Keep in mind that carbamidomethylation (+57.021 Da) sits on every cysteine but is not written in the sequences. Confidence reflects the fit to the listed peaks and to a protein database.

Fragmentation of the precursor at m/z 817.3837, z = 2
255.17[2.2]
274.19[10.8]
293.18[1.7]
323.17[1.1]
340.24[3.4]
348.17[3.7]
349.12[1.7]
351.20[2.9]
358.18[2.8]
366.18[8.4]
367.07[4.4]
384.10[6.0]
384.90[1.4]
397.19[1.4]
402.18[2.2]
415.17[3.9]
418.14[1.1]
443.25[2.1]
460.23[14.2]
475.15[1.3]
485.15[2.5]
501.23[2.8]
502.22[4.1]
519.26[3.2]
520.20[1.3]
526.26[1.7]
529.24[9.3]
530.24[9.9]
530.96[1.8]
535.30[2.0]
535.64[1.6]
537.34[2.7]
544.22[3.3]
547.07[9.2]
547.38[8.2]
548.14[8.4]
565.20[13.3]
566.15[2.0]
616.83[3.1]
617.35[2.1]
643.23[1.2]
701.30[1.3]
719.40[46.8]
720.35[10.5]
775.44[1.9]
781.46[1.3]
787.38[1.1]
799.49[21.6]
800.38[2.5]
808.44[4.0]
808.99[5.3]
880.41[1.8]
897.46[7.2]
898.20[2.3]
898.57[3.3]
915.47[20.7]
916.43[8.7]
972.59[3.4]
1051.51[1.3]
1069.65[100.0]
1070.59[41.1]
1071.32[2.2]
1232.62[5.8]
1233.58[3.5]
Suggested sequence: ENGTYPGPVPGETSTK (90%)
Modified residues: none | Elemental formula: C70H108N18O27 | Error: -6.3 ppm | Protein's organism: Prymnesium parvum | Precursor neutral mass: 1632.753 Da | Order not shown by the fragments: E1-T4, G7-K16
Fragment annotation: 384.10 (b4-H2O) | 402.18 (b4) | 537.34 (a5) | 547.07 (b5-H2O) | 565.20 (b5 or y5) | 616.83 (y12^2) | 719.40 (y7 or b7) | 799.49 (b8-NH3) | 808.44 (p-H2O^2) | 915.47 (y9 or b9) | 972.59 (y10) | 1069.65 (y11) | 1070.59 (y11 13C) | 1232.62 (y12) | 1233.58 (y12 13C)

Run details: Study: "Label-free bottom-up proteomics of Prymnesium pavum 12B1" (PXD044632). The sample is from Prymnesium parvum. The sample: strain: 12B1; material: lyophilized cell pellet; extract: tryptic peptides (urea/SDS lysate). The protease here was trypsin. Mass spectrometer Orbitrap Fusion, fragmentation CID. Fragment m/z values are accurate only to about 0.5.